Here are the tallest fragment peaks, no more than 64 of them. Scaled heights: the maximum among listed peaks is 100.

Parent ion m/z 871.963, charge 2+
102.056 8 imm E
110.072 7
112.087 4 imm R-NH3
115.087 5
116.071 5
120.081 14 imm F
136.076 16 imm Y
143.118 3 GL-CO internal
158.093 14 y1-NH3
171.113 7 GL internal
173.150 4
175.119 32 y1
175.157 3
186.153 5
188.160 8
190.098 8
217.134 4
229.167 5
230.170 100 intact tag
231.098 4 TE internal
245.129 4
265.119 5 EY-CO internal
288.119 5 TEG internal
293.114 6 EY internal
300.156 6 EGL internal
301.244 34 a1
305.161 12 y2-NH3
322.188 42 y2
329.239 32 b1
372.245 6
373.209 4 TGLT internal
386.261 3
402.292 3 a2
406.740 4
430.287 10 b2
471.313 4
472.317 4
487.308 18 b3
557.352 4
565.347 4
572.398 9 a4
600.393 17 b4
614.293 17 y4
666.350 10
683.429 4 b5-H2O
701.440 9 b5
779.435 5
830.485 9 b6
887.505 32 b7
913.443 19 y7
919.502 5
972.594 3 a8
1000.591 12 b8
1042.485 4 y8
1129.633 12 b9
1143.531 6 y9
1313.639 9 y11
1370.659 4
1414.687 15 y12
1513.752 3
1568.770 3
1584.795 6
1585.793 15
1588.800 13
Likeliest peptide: [TMT6plex]-VTGLTEGLEYEFR (99%)
Modified residues: a TMT 6/10/11-plex tag on the N-terminus; Formula: C76[13C]4H124N17[15N]O25; Explained intensity: 79%; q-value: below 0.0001; Protein: Titin (Ttn, A2ASS6); Location: 22026-22038; Protein's organism: Mus musculus; Observed mass: 1741.911 Da; Residues the ladder does not order: Y10-E11

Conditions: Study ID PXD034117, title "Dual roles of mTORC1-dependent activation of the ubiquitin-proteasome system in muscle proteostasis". The sample analysed here came from Mus musculus. Experimental condition: material: skeletal muscle. The digesting enzyme was trypsin. MS/MS acquired on Q Exactive HF.